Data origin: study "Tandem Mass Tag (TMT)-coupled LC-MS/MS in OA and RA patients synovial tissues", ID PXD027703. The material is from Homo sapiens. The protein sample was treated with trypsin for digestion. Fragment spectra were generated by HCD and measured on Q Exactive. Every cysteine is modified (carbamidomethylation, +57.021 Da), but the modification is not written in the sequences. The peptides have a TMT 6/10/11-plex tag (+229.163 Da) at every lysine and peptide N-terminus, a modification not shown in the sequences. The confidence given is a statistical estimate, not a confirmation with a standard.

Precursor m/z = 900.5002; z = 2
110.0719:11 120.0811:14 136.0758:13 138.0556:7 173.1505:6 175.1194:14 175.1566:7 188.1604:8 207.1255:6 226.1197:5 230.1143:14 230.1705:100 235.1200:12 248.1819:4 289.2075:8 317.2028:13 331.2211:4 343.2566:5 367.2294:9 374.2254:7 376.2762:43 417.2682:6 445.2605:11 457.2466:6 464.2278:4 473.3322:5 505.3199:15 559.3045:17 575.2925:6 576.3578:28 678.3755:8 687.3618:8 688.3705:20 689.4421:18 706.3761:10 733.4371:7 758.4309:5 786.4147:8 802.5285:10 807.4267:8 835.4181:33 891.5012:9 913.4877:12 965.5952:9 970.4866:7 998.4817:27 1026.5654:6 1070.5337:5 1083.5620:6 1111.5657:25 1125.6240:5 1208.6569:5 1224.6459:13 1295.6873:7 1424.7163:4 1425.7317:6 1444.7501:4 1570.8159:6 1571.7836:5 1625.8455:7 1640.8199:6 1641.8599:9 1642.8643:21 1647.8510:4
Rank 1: SGANFEYIIAEK (99%)
Formula: C77[13C]8H132N16[15N]2O24
Theoretical neutral mass: 1798.9871 Da
Cleavages seen: 11 of 11
From protein: Enoyl-CoA hydratase, mitochondrial (ECHS1, P30084)
Residues: 29-40
Protein's organism: Homo sapiens
Precursor neutral mass: 1798.986 Da
Specificity: one end was not made by the enzyme
Residues whose order the peaks leave open: none
Interpreted peaks:
110.0719 11 n/a
120.0811 14 immonium F
136.0758 13 immonium Y
138.0556 7 n/a
173.1505 6 n/a
175.1194 14 n/a
175.1566 7 n/a
188.1604 8 n/a
207.1255 6 n/a
226.1197 5 n/a
230.1143 14 n/a
230.1705 100 tag ion
235.1200 12 n/a
248.1819 4 n/a
289.2075 8 a1
317.2028 13 b1
331.2211 4 n/a
343.2566 5 n/a
367.2294 9 n/a
374.2254 7 b2
376.2762 43 y1
417.2682 6 a3
445.2605 11 b3
457.2466 6 n/a
464.2278 4 n/a
473.3322 5 n/a
505.3199 15 y2
559.3045 17 b4
575.2925 6 n/a
576.3578 28 y3
678.3755 8 y9^2+
687.3618 8 n/a
688.3705 20 b5-18
689.4421 18 y4
706.3761 10 b5
733.4371 7 n/a
758.4309 5 n/a
786.4147 8 n/a
802.5285 10 y5
807.4267 8 a6
835.4181 33 b6
891.5012 9 p-18^2+
913.4877 12 n/a
965.5952 9 y6
970.4866 7 a7
998.4817 27 b7
1026.5654 6 n/a
1070.5337 5 n/a
1083.5620 6 n/a
1111.5657 25 b8
1125.6240 5 n/a
1208.6569 5 n/a
1224.6459 13 b9
1295.6873 7 b10
1424.7163 4 n/a
1425.7317 6 n/a
1444.7501 4 n/a
1570.8159 6 n/a
1571.7836 5 n/a
1625.8455 7 n/a
1640.8199 6 n/a
1641.8599 9 n/a
1642.8643 21 n/a
1647.8510 4 n/a